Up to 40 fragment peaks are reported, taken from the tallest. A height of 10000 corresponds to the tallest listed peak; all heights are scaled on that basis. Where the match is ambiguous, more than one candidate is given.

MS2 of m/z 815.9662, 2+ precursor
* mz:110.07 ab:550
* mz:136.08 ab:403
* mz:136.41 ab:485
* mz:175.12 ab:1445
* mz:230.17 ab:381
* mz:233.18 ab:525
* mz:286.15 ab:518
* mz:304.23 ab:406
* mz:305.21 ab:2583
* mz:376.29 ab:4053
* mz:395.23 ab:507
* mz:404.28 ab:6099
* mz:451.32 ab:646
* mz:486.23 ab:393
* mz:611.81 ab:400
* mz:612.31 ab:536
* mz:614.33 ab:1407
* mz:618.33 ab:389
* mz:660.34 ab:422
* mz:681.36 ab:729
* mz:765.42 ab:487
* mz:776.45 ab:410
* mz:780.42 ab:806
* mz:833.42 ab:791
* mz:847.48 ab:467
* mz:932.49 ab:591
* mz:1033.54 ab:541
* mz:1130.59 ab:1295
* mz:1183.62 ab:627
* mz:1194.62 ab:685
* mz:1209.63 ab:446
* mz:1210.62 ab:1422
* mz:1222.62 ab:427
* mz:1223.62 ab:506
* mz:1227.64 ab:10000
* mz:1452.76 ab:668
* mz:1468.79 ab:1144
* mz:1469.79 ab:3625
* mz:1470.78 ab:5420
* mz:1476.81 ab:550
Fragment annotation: 175.12 y1, 305.21 whole tag, 376.29 a1, 395.23 internal-PPTV, 404.28 b1, 614.33 y11²⁺, 618.33 y5, 833.42 y7, 932.49 y8, 1033.54 y9, 1130.59 y10, 1209.63 y11-H2O, 1210.62 y11-NH3, 1227.64 y11
Putative peptide: (+304.21)-VPPTVTNAVSWR
Conf.: very high
Chemical formula: C68[13C]7H120N18[15N]2O20
Calculated mass: 1629.9163 Da
Cleavages seen: 7 of 11
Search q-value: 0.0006
Source protein: AP-1 complex subunit mu-2 (AP1M2, Q9Y6Q5)
Position in protein: 149-160
Neutral mass: 1629.918 Da

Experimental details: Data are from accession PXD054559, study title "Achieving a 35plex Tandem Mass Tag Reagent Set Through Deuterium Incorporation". Organism(s): Homo sapiens. Cell lysis in 8 M urea/EPPS, reduction (TCEP), alkylation (iodoacetamide), chloroform-methanol precipitation, Lys-C/trypsin digestion, TMTpro/TMTproD labelling with bridge channel, pooling, Sep-Pak desalting; Orbitrap Exploris 480 / Eclipse LC-MS/MS. Conditions of this sample: material: cells. The protein sample was treated with trypsin for digestion. The technique used to fragment the peptides was HCD.